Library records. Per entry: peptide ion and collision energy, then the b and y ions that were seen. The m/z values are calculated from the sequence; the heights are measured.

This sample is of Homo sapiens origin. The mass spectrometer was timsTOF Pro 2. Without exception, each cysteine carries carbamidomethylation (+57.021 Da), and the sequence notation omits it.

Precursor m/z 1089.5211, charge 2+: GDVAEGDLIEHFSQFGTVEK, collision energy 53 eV
m/z 272.124: 26 <b3>
m/z 276.155: 31 <y2>
m/z 343.161: 100 <b4>
m/z 375.224: 34 <y3>
m/z 472.204: 74 <b5>
m/z 476.271: 28 <y4>
m/z 529.225: 45 <b6>
m/z 533.293: 68 <y5>
m/z 644.252: 91 <b7>
m/z 680.361: 50 <y6>
m/z 757.336: 92 <b8>
m/z 808.420: 30 <y7>
m/z 870.420: 35 <b9>
m/z 895.452: 79 <y8>
m/z 999.463: 35 <b10>
m/z 1042.520: 53 <y9>
m/z 1136.522: 47 <b11>
m/z 1179.579: 48 <y10>
m/z 1283.590: 22 <b12>
m/z 1308.622: 86 <y11>
m/z 1370.622: 20 <b13>
m/z 1421.706: 23 <y12>
m/z 1498.681: 13 <b14>
m/z 1534.790: 12 <y13>
m/z 1645.749: 7 <b15>
m/z 1649.817: 12 <y14>

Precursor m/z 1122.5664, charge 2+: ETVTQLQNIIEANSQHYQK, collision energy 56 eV
m/z 431.214: 92 <b4>
m/z 575.294: 66 <y4>
m/z 672.356: 63 <b6>
m/z 703.352: 11 <y5>
m/z 790.384: 43 <y6>
m/z 914.458: 54 <b8>
m/z 1027.542: 65 <b9>
m/z 1104.507: 100 <y9>

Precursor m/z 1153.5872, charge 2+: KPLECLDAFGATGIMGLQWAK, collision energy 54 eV
m/z 532.288: 100 <y4>
m/z 628.312: 85 <b5>
m/z 645.372: 86 <y5>
m/z 741.396: 61 <b6>
m/z 833.434: 41 <y7>
m/z 1003.539: 45 <y9>
m/z 1202.587: 52 <b11>
m/z 1232.646: 16 <y12>
m/z 1473.741: 16 <b14>

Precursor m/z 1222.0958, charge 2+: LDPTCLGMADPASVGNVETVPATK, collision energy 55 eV
m/z 416.250: 72 <y4>
m/z 616.366: 33 <y6>
m/z 700.333: 100 <b6>
m/z 745.409: 57 <y7>
m/z 757.355: 80 <b7>
m/z 844.477: 43 <y8>
m/z 959.432: 36 <b9>
m/z 1015.542: 51 <y10>
m/z 1074.459: 27 <b10>
m/z 1201.642: 40 <y12>
m/z 1369.732: 48 <y14>
m/z 1484.759: 7 <y15>

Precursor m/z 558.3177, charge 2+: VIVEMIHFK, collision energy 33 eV
m/z 431.240: 40 <y3>
m/z 441.271: 69 <b4>
m/z 544.324: 100 <y4>
m/z 675.365: 53 <y5>
m/z 685.395: 47 <b6>
m/z 804.407: 47 <y6>
m/z 903.476: 21 <y7>
m/z 1016.560: 49 <y8>

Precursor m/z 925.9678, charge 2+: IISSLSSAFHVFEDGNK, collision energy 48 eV
m/z 314.207: 100 <b3>
m/z 401.239: 38 <b4>
m/z 433.204: 56 <y4>
m/z 562.247: 42 <y5>
m/z 601.356: 33 <b6>
m/z 709.315: 72 <y6>
m/z 808.384: 17 <y7>
m/z 945.442: 43 <y8>
m/z 1043.552: 33 <b10>
m/z 1092.511: 44 <y9>
m/z 1142.620: 35 <b11>
m/z 1450.696: 46 <y13>

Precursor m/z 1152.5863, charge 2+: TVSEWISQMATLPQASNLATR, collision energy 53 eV
m/z 288.155: 21 <b3>
m/z 347.204: 38 <y3>
m/z 417.198: 11 <b4>
m/z 460.288: 30 <y4>
m/z 574.331: 25 <y5>
m/z 603.277: 32 <b5>
m/z 661.363: 47 <y6>
m/z 716.361: 37 <b6>
m/z 732.400: 40 <y7>
m/z 803.393: 30 <b7>
m/z 860.458: 13 <y8>
m/z 931.452: 37 <b8>
m/z 957.511: 100 <y9>
m/z 1062.492: 13 <b9>
m/z 1070.595: 18 <y10>
m/z 1133.530: 19 <b10>
m/z 1171.643: 11 <y11>
m/z 1234.577: 21 <b11>
m/z 1242.680: 21 <y12>
m/z 1373.721: 15 <y13>
m/z 1588.811: 13 <y15>

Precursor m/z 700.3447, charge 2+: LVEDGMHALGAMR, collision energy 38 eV
m/z 377.197: 72 <y3>
m/z 434.218: 100 <y4>
m/z 547.302: 51 <y5>
m/z 618.339: 43 <y6>
m/z 645.291: 44 <b6>
m/z 755.398: 39 <y7>
m/z 782.350: 35 <b7>
m/z 943.460: 76 <y9>
m/z 966.471: 88 <b9>
m/z 1058.487: 28 <y10>
m/z 1187.530: 85 <y11>

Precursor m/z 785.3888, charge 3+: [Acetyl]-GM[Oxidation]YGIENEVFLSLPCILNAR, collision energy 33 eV
m/z 360.199: 25 <y3>
m/z 422.229: 48 <y7²⁺>
m/z 473.283: 30 <y4>
m/z 478.771: 58 <y8²⁺>
m/z 586.367: 32 <y5>
m/z 746.398: 45 <y6>
m/z 843.451: 100 <y7>
m/z 956.535: 19 <y8>
m/z 1043.567: 38 <y9>
m/z 1156.651: 60 <y10>

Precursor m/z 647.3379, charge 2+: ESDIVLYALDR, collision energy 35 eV
m/z 332.109: 87 <b3>
m/z 474.267: 45 <y4>
m/z 637.330: 52 <y5>
m/z 750.414: 81 <y6>
m/z 849.483: 100 <y7>
m/z 962.567: 48 <y8>